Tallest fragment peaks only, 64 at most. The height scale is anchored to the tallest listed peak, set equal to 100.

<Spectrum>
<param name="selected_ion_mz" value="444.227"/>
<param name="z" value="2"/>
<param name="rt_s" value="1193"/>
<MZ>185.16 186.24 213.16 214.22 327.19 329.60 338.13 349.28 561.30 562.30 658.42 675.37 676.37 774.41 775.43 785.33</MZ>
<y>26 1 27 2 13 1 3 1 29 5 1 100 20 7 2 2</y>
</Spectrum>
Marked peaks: 349.28 = y3, 561.30 = y5, 675.37 = y6, 338.13 = y6(2+), 774.41 = y7, 213.16 = b2, 327.19 = b3, 185.16 = a2, 562.30 = y5 13C, 676.37 = y6 13C, 775.43 = y7 13C
Candidate: IVNPDSDK [0.99]
Mods: none
Formula: C37H62N10O15
Cleavages seen: 4 of 7
Protein: Protein transporter, outer bacterial membrane secretin (Secretin) family (MXAN_3106, Q1D7R4)
Residues whose order the peaks leave open: P4-D5, S6-K8

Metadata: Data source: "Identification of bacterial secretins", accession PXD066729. The sample: organism: Myxococcus xanthus; strain: DK1622; material: cell envelope. The proteins were cleaved with trypsin. Note that the data were acquired on LTQ Orbitrap Elite with CID fragmentation. Fragments were measured at unit resolution, so match them within 0.5 m/z.